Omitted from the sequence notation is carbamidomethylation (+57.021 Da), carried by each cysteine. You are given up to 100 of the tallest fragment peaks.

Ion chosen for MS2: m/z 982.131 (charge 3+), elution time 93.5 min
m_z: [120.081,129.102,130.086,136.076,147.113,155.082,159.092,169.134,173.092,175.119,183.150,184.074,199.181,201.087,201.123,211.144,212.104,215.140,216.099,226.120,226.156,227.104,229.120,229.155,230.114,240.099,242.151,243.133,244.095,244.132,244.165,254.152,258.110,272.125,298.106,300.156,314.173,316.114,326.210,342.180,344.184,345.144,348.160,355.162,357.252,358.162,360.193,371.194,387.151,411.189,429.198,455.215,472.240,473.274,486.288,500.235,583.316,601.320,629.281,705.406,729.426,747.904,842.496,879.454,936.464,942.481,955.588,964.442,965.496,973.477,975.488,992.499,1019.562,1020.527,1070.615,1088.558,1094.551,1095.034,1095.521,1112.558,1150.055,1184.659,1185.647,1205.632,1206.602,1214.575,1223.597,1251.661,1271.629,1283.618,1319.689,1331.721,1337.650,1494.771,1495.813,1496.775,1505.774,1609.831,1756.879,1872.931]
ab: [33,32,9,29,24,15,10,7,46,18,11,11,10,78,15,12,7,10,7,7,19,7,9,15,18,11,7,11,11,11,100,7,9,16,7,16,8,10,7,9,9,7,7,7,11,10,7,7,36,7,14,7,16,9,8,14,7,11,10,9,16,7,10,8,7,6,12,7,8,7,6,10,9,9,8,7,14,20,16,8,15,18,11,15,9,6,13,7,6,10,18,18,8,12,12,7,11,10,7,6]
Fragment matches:
- y_1, 147.113
- y_2, 244.165
- y_3, 357.252
- y_4, 486.288
- y_5, 601.320
- y_6, 729.426
- y_7, 842.496
- y_8, 955.588
- y_9, 1070.615
- y_10, 1184.659
- y_11, 1331.721
- y_12, 1494.771
- y_12²⁺, 747.904
- y_13, 1609.831
- y_14, 1756.879
- y_15²⁺, 936.464
- b_2, 201.087
- b_3, 272.125
- b_4, 387.151
- b_5, 500.235
- b_6, 629.281
- y_1-H2O, 129.102
- y_1-NH3, 130.086
- y_2-H2O, 226.156
- y_5-H2O, 583.316
- y_19-NH3²⁺, 1150.055
- y_20-NH3²⁺, 1214.575
- a_2, 173.092
- a_3, 244.132
- a_5, 472.240
- int(LP-CO), 183.150
- int(DL-CO), 201.123
- int(LP), 211.144
- int(TQ-H2O), 212.104
- int(LE-CO), 215.140
- int(QS), 216.099
- int(DL), 229.120
- int(TQ), 230.114
- int(EQ-H2O), 240.099
- int(LE), 243.133
- int(QD), 244.095
- int(EQ), 258.110
- int(EAD-H2O), 298.106
- int(ADL), 300.156
- int(EAD), 316.114
- int(EQS), 345.144
- int(DLE), 358.162
- int(LEQ), 371.194
- int(EADL), 429.198
- int(DELP), 455.215
- Imm-F, 120.081
- Imm-Y, 136.076
Possible peptides:
#1 AEADLEQSTQDFDYFNDLLKDELPK: 0.99
Mods: none
Chemical formula: C130H194N30O48
Backbone bonds with an ion: 20 of 24
Source protein: BAR adaptor protein Hob1 (hob1, A0ABP0BQF7)
Location: 183-207
Order not shown by the fragments: A1-E2, Q7-Q10

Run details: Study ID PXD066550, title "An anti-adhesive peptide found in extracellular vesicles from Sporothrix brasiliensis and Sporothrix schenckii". This sample is of Sporothrix sp. origin. Digestion: trypsin. Instrument: Orbitrap Exploris 480; fragmentation: HCD.